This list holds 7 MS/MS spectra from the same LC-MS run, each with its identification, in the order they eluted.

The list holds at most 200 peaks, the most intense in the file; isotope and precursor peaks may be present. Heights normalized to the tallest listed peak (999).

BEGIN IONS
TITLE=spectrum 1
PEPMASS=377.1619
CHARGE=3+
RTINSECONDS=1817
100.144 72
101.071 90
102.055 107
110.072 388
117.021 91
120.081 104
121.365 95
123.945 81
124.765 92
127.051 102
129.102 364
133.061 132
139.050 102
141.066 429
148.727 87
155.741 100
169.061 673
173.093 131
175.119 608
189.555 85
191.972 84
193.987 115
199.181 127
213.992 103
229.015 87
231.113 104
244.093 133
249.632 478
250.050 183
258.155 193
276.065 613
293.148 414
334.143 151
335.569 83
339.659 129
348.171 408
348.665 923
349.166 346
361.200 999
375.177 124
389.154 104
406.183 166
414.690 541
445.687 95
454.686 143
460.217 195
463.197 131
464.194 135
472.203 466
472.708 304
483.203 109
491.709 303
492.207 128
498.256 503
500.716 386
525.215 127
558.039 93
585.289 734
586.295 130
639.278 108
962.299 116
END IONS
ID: EGDDQSHWR
Conf.: confident, 99%
Could also be: -
Peak assignments:
imm. Q 101.071
a1 102.055
imm. H 110.072
b2-H2O 169.061
y1 175.119
internal-DQ 244.093
y3^2 249.632
y4^2 293.148
y8^3 334.143
y5-H2O^2 348.171
y5-NH3^2 348.665
y5-NH3^2 iso1 349.166
y2 361.200
y6^2 414.690
y7-H2O^2 463.197
y7^2 472.203
y7^2 iso1 472.708
y8-H2O^2 491.709
y8-H2O^2 iso1 492.207
y3 498.256
y8^2 500.716
y4 585.289
y4 iso1 586.295

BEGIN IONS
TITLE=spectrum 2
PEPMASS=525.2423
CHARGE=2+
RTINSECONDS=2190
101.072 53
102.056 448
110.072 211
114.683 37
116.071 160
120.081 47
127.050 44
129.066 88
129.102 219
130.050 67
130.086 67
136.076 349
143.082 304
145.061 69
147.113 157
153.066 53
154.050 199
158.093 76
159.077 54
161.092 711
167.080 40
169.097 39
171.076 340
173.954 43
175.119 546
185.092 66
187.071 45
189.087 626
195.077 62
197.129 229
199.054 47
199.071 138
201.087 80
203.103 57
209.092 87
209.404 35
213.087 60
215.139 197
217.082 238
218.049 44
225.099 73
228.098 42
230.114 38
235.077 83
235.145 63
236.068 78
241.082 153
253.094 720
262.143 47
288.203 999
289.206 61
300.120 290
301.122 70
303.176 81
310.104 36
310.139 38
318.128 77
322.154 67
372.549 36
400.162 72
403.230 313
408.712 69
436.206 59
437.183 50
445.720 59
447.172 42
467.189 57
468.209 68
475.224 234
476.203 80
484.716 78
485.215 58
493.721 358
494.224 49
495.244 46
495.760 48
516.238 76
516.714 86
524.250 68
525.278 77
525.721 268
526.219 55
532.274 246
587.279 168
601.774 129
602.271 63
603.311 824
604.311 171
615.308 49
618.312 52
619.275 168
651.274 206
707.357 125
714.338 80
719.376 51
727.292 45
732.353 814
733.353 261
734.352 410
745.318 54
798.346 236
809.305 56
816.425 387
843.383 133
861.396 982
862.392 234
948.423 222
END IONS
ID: TSEEAEDLR
Conf.: confident, 99%
Could also be: -
Peak assignments:
imm. E 102.056
y1-NH3 158.093
a2 161.092
b2-H2O 171.076
y1 175.119
b2 189.087
internal-SE-H2O 199.071
internal-EA 201.087
internal-SE 217.082
y2 288.203
y2 iso1 289.206
b3-H2O 300.120
b3-H2O iso1 301.122
b3 318.128
y3 403.230
b4 447.172
prec-H2O^2 516.238
y4 532.274
y5 603.311
y5 iso1 604.311
y6-H2O 714.338
y6 732.353
y6 iso1 733.353
y7-H2O 843.383
y7 861.396
y7 iso1 862.392
y8 948.423

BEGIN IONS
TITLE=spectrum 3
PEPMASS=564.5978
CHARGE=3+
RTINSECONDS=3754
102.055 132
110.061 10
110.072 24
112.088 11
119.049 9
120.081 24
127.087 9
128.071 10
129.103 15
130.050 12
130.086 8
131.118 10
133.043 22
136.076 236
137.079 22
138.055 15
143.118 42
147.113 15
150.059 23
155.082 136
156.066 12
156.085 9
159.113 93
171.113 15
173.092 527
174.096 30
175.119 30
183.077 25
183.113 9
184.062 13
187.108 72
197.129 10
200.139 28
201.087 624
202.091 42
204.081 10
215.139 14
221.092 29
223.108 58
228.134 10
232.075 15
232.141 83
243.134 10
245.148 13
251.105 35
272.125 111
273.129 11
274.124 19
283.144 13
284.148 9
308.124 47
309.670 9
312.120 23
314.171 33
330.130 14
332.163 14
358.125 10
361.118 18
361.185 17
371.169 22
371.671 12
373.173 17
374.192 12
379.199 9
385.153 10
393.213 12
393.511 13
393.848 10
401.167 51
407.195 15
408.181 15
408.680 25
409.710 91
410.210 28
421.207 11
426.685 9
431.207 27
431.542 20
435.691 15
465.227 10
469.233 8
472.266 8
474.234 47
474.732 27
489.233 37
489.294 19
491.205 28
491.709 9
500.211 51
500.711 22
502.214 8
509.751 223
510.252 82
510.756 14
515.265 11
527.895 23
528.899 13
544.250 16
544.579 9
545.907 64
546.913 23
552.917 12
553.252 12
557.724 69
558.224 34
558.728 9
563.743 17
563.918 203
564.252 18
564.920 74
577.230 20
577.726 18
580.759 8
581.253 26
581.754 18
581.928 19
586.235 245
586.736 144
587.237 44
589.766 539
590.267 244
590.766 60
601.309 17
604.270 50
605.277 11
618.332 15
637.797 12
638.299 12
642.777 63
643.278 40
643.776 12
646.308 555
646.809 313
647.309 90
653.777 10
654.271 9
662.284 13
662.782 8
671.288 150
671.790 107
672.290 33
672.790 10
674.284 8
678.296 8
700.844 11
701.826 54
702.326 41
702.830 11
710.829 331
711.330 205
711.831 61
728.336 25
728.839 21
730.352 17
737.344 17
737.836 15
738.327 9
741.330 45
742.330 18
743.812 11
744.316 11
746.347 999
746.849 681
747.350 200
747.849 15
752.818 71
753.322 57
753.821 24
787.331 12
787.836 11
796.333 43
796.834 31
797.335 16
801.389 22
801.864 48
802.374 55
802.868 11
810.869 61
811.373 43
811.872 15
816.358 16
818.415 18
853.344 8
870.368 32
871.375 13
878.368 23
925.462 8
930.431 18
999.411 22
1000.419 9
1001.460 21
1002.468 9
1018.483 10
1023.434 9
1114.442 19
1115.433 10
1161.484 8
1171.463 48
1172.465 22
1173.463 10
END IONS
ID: AEAELC[+57.0215]AEAEETRGR
Conf.: confident, 99%
Could also be: -
Peak assignments:
imm. E 102.055
imm. R-NH3 112.088
imm. C(cam) 133.043
a2 173.092
a2 iso1 174.096
y1 175.119
b2-H2O 183.077
b2 201.087
b2 iso1 202.091
internal-C[+57.0215]A-CO 204.081
internal-EL-CO 215.139
internal-C[+57.0215]A 232.075
y2 232.141
internal-EL 243.134
y4^2 245.148
b3 272.125
b3 iso1 273.129
internal-LC[+57.0215] 274.124
y5^2 309.670
internal-EAE-H2O 312.120
internal-AEL 314.171
internal-EAE 330.130
internal-C[+57.0215]AE 361.118
a4 373.173
y6^2 374.192
b4 401.167
y7^2 409.710
y7^2 iso1 410.210
y8-H2O^2 465.227
y4-NH3 472.266
y8^2 474.234
y8^2 iso1 474.732
y4 489.294
y9^2 509.751
y9^2 iso1 510.252
y9^2 iso2 510.756
y10-H2O^2 580.759
y10-NH3^2 581.253
y10-NH3^2 iso1 581.754
y10^2 589.766
y10^2 iso1 590.267
y10^2 iso2 590.766
y5-NH3 601.309
y5 618.332
y11-NH3^2 637.797
y11-NH3^2 iso1 638.299
y11^2 646.308
y11^2 iso1 646.809
y11^2 iso2 647.309
b6 674.284
y12-H2O^2 701.826
y12-H2O^2 iso1 702.326
y12-H2O^2 iso2 702.830
y12^2 710.829
y12^2 iso1 711.330
y12^2 iso2 711.831
y6-NH3 730.352
y13-H2O^2 737.344
y13-NH3^2 737.836
y13^2 746.347
y13^2 iso1 746.849
y13^2 iso2 747.350
y13^2 iso3 747.849
y7-NH3 801.389
y14-H2O^2 801.864
y14^2 810.869
y14^2 iso1 811.373
y14^2 iso2 811.872
y7 818.415
y8-NH3 930.431
y9-NH3 1001.460
y9-NH3 iso1 1002.468
y9 1018.483

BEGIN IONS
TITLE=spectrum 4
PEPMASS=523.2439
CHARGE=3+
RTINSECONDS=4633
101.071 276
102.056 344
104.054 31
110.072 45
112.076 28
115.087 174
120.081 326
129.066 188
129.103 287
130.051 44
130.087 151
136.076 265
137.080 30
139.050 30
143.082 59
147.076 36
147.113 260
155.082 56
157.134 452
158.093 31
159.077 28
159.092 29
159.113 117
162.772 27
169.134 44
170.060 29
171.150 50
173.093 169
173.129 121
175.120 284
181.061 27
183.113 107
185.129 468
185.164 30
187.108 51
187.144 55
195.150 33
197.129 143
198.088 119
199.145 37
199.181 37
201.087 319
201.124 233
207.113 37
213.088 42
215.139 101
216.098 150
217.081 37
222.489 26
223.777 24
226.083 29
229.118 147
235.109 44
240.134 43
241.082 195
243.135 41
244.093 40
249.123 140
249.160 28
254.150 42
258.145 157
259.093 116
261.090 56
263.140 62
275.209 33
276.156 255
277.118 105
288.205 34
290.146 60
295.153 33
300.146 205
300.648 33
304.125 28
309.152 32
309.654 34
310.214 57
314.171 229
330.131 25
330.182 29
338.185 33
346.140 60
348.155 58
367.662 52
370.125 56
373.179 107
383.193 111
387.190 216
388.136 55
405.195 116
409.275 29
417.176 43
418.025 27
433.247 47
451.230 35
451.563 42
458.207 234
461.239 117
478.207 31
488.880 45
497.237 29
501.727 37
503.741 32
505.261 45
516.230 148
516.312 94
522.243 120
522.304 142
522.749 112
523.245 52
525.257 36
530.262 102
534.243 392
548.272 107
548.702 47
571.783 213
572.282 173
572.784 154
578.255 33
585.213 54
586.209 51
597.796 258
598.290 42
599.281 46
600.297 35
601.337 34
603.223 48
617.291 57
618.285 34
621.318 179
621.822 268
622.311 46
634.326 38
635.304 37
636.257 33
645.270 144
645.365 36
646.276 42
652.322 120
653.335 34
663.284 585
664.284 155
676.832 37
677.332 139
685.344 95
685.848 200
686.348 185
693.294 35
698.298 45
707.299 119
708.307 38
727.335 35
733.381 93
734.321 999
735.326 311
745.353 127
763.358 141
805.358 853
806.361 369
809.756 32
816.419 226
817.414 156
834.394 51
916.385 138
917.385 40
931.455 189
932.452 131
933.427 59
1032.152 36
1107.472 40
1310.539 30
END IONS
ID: LAEFSSQAAEEEEK
Conf.: confident, 99%
Could also be: -
Peak assignments:
imm. Q 101.071
imm. E 102.056
internal-AA-CO 115.087
imm. F 120.081
y1-H2O 129.103
y1-NH3 130.087
internal-AA 143.082
y1 147.113
a2 157.134
internal-AE-CO 173.093
b2 185.129
internal-SQ-H2O 198.088
internal-AE 201.087
internal-FS-CO 207.113
internal-SQ 216.098
internal-FS 235.109
internal-EE-H2O 241.082
internal-EF-CO 249.123
y2-H2O 258.145
internal-EE 259.093
y2 276.156
internal-EF 277.118
b3 314.171
internal-AEE 330.131
internal-AEF 348.155
y6^2 367.662
internal-EEE-H2O 370.125
y3-H2O 387.190
internal-EEE 388.136
y3 405.195
a4 433.247
y8-H2O^2 458.207
b4 461.239
y9-H2O^2 501.727
y4-H2O 516.230
prec^3 523.245
b5-H2O 530.262
y4 534.243
b5 548.272
b6-H2O 617.291
b6 635.304
y5-H2O 645.270
y5-H2O iso1 646.276
y5 663.284
y5 iso1 664.284
y6 734.321
y6 iso1 735.326
b7-H2O 745.353
b7 763.358
y7 805.358
y7 iso1 806.361
b8 834.394
y8-NH3 916.385
y8-NH3 iso1 917.385
y8 933.427
y10 1107.472

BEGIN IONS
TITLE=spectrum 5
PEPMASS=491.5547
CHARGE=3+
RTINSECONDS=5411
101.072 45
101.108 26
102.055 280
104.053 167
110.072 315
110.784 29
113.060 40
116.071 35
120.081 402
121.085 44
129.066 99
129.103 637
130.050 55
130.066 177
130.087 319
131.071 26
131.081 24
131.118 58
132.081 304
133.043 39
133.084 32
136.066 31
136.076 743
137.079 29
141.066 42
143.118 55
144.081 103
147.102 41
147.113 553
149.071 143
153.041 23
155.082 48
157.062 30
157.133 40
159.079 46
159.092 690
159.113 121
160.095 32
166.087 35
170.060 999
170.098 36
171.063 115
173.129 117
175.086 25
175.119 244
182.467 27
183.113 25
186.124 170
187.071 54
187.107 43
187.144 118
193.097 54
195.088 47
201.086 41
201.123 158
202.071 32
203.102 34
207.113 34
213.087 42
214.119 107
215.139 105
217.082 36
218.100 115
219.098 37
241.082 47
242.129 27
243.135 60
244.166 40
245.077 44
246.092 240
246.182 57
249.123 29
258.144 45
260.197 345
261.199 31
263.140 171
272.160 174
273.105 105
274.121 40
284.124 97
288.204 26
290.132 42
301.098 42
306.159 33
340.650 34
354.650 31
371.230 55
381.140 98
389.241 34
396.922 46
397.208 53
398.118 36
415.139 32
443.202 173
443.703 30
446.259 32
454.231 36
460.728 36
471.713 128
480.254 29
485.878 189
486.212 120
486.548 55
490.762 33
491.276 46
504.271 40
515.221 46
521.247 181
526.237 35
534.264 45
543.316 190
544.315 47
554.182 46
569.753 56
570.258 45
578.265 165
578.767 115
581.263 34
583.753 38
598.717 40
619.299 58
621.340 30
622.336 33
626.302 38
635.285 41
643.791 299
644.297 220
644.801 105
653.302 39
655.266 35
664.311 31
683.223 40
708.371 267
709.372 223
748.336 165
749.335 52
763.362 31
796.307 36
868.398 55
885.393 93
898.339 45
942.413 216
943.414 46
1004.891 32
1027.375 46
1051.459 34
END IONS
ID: WMNVGHEDDELK
Conf.: confident, 99%
Could also be: -
Peak assignments:
imm. K 101.108
imm. E 102.055
imm. M 104.053
imm. H 110.072
y1-H2O 129.103
y1-NH3 130.087
y1 147.113
imm. W 159.092
imm. W iso1 160.095
y2 260.197
y2 iso1 261.199
a2 290.132
b6-NH3^2 354.650
y3-H2O 371.230
y3 389.241
b3-NH3 415.139
y7^2 443.202
y7^2 iso1 443.703
y8^2 471.713
prec-NH3^3 485.878
prec-NH3^3 iso1 486.212
prec-NH3^3 iso2 486.548
y4 504.271
y9^2 521.247
y10-NH3^2 569.753
y10-NH3^2 iso1 570.258
y10^2 578.265
y10^2 iso1 578.767
b10-NH3^2 598.717
y5 619.299
y11^2 643.791
y11^2 iso1 644.297
y11^2 iso2 644.801
b11-NH3^2 655.266
y6 748.336
y6 iso1 749.335
y7 885.393
y8 942.413
y8 iso1 943.414

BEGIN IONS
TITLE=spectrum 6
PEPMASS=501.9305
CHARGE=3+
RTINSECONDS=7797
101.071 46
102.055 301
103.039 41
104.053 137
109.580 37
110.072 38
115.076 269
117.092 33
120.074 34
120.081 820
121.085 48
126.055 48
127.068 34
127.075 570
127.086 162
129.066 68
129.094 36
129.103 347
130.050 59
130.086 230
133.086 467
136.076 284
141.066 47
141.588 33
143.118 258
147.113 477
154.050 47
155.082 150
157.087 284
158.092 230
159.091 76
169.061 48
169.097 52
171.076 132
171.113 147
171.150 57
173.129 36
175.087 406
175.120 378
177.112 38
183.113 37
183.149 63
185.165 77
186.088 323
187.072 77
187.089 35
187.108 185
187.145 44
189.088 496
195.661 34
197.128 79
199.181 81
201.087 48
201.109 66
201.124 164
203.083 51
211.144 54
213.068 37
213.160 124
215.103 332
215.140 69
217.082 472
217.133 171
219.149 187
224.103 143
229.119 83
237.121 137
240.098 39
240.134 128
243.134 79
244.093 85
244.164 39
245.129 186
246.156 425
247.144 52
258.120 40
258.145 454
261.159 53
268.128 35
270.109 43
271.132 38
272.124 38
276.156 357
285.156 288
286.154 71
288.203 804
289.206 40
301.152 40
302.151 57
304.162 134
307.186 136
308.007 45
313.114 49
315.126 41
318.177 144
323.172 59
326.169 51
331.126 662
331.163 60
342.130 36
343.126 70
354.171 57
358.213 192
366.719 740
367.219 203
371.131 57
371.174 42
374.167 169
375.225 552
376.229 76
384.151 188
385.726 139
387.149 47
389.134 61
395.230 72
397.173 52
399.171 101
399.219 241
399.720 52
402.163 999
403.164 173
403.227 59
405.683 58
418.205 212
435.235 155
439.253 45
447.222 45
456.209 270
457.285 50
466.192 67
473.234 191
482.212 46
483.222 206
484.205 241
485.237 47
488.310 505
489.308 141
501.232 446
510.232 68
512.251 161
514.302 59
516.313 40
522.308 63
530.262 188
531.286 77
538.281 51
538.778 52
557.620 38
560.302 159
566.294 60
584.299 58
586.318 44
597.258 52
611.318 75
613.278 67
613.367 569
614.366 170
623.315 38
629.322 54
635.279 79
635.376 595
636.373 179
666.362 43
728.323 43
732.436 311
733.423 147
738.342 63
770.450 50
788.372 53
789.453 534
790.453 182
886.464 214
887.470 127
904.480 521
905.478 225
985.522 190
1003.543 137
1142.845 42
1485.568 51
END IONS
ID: SENAVVDGPFLVEK
Conf.: confident, 99%
Could also be: -
Peak assignments:
imm. E 102.055
imm. F 120.081
imm. F iso1 121.085
internal-GP-CO 127.086
y1-H2O 129.103
y1-NH3 130.086
internal-AV-CO 143.118
y1 147.113
internal-GP 155.082
internal-NA-CO 158.092
internal-AV 171.113
internal-LV-CO 185.165
internal-NA 186.088
internal-NA iso1 187.089
internal-VD-CO 187.108
a2 189.088
internal-VE-CO 201.124
internal-LV 213.160
internal-VD 215.103
b2 217.082
internal-PF-CO 217.133
internal-VE 229.119
internal-EN 244.093
internal-PF 245.129
y2-H2O 258.145
internal-FL 261.159
internal-DGP 270.109
internal-VDG 272.124
y2 276.156
internal-NAV 285.156
internal-GPF 302.151
b3-H2O 313.114
b3 331.126
internal-PFL 358.213
y6^2 366.719
y6^2 iso1 367.219
a4 374.167
y3 375.225
y3 iso1 376.229
b4-H2O 384.151
y7^2 395.230
b4 402.163
b4 iso1 403.164
internal-PFLV 457.285
b5-H2O 483.222
b5-NH3 484.205
y4 488.310
y4 iso1 489.308
y5 635.376
y5 iso1 636.373
y6 732.436
y7 789.453
y7 iso1 790.453
y8-H2O 886.464
y8-H2O iso1 887.470
y8 904.480
y8 iso1 905.478
y9 1003.543

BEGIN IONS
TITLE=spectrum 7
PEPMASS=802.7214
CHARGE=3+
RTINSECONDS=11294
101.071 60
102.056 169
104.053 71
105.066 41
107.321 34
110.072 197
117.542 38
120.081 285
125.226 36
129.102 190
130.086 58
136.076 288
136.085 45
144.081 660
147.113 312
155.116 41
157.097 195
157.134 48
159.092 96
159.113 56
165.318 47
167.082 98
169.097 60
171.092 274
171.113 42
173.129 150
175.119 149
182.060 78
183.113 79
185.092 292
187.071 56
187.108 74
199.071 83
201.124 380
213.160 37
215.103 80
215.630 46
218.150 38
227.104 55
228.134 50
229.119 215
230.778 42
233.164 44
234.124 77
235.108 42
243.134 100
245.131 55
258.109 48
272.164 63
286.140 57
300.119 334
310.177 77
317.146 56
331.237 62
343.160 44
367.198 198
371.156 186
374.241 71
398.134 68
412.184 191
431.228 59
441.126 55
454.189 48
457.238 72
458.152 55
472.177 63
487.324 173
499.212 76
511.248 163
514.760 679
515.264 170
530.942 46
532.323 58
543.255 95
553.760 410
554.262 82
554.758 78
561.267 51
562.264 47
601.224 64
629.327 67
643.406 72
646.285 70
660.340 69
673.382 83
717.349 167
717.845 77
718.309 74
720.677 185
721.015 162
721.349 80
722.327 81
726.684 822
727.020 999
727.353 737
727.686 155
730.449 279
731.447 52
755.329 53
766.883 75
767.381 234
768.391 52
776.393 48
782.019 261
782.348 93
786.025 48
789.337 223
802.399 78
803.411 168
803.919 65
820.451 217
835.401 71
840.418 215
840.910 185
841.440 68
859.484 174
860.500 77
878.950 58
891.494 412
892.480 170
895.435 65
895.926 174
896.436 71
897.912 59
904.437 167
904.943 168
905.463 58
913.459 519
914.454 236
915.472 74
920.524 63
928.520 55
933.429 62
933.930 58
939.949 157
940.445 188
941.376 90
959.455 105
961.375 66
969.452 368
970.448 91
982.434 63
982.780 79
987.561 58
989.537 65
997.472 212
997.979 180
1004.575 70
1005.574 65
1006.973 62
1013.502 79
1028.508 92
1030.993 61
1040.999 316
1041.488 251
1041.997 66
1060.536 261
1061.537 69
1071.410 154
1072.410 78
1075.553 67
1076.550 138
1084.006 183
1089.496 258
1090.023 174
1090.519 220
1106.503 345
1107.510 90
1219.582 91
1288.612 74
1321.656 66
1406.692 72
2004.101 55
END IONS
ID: LDPSDAQFVDVIHSDTDALGYK
Conf.: confident, 99%
Could also be: -
Peak assignments:
imm. Q 101.071
imm. H 110.072
imm. F 120.081
y1-H2O 129.102
y1-NH3 130.086
imm. Y 136.076
y1 147.113
a2 201.124
b2 229.119
internal-DPS 300.119
y2 310.177
y3 367.198
internal-PSDA 371.156
internal-PSDAQ 499.212
y10^2 553.760
y10^2 iso1 554.262
internal-PSDAQF 646.285
y13^2 717.349
y13^2 iso1 717.845
y20^3 726.684
y20^3 iso1 727.020
y20^3 iso2 727.353
y20^3 iso3 727.686
y14^2 766.883
y7 767.381
y7 iso1 768.391
y15^2 840.418
y16-H2O^2 895.435
y16-NH3^2 895.926
y16^2 904.437
y16^2 iso1 904.943
y17^2 939.949
y17^2 iso1 940.445
y9 969.452
y9 iso1 970.448
y18^2 997.472
y18^2 iso1 997.979
y19^2 1040.999
y10-NH3 1089.496
y10 1106.503
y10 iso1 1107.510
y11 1219.582

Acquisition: The sample under study is from Homo sapiens. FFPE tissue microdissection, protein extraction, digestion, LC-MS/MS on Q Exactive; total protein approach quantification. Conditions of this sample: material: colorectal tissue, microdissected cells (FFPE); clinical group: adenoma. Cleaved with trypsin. Ion dissociation was performed by HCD.